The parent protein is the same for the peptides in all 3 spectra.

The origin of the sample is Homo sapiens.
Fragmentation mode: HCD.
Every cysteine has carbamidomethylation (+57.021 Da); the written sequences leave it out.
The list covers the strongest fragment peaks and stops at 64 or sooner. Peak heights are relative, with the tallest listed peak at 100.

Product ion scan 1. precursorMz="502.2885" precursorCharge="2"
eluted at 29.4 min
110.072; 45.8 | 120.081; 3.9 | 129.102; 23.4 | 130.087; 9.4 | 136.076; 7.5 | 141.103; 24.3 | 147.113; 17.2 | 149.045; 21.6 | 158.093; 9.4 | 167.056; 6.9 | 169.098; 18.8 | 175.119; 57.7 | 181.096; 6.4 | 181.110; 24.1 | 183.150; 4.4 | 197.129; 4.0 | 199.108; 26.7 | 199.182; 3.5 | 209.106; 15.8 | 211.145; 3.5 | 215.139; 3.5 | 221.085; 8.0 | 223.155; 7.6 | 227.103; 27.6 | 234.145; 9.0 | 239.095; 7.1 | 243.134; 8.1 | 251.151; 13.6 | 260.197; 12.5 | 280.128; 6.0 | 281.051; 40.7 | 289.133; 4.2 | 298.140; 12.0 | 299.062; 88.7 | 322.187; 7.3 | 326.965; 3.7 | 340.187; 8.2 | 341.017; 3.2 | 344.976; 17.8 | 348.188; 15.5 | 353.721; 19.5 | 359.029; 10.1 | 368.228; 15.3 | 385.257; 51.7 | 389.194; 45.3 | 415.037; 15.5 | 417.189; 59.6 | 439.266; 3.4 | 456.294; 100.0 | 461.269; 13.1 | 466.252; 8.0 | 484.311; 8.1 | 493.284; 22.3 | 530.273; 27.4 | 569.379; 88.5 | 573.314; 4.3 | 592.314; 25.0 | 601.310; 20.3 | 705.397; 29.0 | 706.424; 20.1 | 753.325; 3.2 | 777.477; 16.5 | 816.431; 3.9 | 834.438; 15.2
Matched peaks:
110.072,imm(H)
141.103,internal PA-CO
158.093,y1-NH3
169.098,internal PA
175.119,y1
183.150,internal PL-CO
199.108,a2
211.145,internal PL
223.155,internal HL-CO
227.103,b2
251.151,internal HL
280.128,b3-H2O
298.140,b3
322.187,internal AHL
353.721,y6++
368.228,y3-NH3
385.257,y3
417.189,b4-H2O
439.266,y4-NH3
456.294,y4
493.284,parent-H2O++
530.273,b5-H2O
569.379,y5
601.310,b6-H2O
777.477,y7
Call: EPAHLAPLR (confidence 0.99)

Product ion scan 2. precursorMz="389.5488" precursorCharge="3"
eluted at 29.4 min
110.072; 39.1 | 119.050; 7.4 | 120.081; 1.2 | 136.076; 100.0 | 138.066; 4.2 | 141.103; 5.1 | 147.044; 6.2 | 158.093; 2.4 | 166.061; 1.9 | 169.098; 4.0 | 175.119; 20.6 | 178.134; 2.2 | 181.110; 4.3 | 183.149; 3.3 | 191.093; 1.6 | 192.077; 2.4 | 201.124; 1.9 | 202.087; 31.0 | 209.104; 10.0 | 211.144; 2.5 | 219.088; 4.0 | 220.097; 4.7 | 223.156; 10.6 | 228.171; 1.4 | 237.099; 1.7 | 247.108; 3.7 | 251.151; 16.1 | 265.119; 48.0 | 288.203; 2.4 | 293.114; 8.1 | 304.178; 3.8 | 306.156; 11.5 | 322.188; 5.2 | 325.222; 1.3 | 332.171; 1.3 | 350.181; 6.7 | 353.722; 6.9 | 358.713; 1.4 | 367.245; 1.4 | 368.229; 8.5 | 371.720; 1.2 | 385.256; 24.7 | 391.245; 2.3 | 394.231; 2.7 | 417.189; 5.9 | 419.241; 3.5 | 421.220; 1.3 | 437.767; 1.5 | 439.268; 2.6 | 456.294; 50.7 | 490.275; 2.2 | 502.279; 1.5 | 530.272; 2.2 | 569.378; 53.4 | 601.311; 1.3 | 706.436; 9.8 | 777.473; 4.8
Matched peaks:
110.072,imm(H)
136.076,imm(Y)
141.103,internal PA-CO
158.093,y1-NH3
169.098,internal PA
175.119,y1
181.110,internal AH-CO
183.149,internal PL-CO
209.104,internal AH
211.144,internal PL
223.156,internal HL-CO
251.151,internal HL
265.119,a2
288.203,y2
293.114,b2
306.156,internal PAH
322.188,internal AHL
353.722,y6++
367.245,y3-H2O
368.229,y3-NH3
385.256,y3
419.241,internal PAHL
437.767,y8++
439.268,y4-NH3
456.294,y4
490.275,internal PAHLA
569.378,y5
706.436,y6
777.473,y7
Call: YEPAHLAPLR (confidence 0.99)

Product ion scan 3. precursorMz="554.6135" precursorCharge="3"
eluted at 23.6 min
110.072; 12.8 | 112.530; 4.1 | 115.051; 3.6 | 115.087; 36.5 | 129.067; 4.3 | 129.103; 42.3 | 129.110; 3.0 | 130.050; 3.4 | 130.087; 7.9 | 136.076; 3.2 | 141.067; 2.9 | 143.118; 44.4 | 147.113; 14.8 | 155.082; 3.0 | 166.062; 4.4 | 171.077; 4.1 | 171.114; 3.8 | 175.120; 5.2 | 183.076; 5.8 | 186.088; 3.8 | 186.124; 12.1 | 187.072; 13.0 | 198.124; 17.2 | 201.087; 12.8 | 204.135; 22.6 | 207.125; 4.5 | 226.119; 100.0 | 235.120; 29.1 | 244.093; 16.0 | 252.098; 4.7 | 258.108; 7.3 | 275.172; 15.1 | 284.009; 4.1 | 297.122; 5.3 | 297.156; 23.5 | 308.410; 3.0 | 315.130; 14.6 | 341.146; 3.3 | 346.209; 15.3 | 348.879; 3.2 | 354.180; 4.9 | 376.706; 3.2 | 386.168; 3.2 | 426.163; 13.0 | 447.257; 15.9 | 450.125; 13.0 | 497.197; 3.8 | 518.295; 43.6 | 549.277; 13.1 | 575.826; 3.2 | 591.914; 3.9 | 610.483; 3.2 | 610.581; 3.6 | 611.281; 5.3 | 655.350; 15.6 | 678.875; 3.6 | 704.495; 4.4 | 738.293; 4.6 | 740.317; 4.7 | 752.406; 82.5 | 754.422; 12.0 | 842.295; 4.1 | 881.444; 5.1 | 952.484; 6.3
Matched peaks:
110.072,imm(H)
129.103,y1-H2O
130.087,y1-NH3
143.118,a2
147.113,y1
171.114,b2
186.088,internal AGG
186.124,y2-H2O
204.135,y2
244.093,internal GGE
258.108,internal GEA
275.172,y3
297.156,internal PQA
315.130,internal AGGE
346.209,y4
354.180,internal PQAG
376.706,y8++
447.257,y5
518.295,y6
549.277,internal PHATAA
655.350,y7
752.406,y8
881.444,y9
952.484,y10
Call: GIPQAGGEAEPHATAAGK (confidence 0.99)

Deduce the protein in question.
Zinc finger and BTB domain-containing protein 18 (ZBTB18, Q99592).

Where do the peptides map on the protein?
GIPQAGGEAEPHATAAGK (193-210), YEPAHLAPLR (309-318), EPAHLAPLR (310-318).

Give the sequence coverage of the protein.
5% of the sequence (28 out of 522 residues).